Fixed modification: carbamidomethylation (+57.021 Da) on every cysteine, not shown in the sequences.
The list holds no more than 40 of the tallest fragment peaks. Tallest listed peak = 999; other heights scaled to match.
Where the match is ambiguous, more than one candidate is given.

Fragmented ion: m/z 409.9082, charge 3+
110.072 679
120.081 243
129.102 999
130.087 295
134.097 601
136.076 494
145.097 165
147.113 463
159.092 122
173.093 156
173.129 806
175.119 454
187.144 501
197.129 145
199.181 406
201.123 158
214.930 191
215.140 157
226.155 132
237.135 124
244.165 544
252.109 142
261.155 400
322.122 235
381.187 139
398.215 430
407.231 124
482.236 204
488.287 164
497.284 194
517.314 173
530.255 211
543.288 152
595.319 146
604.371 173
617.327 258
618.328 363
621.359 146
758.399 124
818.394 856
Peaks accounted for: {"147.113": "y(1) +K", "244.165": "y(2) +P", "407.231": "y(3) +Y", "621.359": "y(5) +TI", "129.102": "y(1)-H2O", "130.087": "y(1)-NH3", "226.155": "y(2)-H2O", "199.181": "a(2)", "381.187": "int(TAAH)", "110.072": "imm H", "136.076": "imm Y"}
Match: ILTAAHTIYPK
P(correct): 85%
Other contenders: none found
Modified residues: none
Precursor error: +0.4 ppm
Bonds covered: 4 of 10
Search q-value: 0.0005
Specificity: one end was not made by the enzyme
Order not fixed by the main ion series: I1-H6, T7-I8

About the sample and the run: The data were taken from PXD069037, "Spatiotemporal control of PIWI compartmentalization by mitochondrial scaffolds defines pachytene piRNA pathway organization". The sample material stems from Mus musculus. Conditions of this sample: material: testis; genotype: wild type; time: adult; extract: immunoprecipitate. Enzyme: trypsin. Instrument of acquisition: Q Exactive. Fragment m/z values are singly charged equivalents where a charge could be assigned, and as recorded otherwise.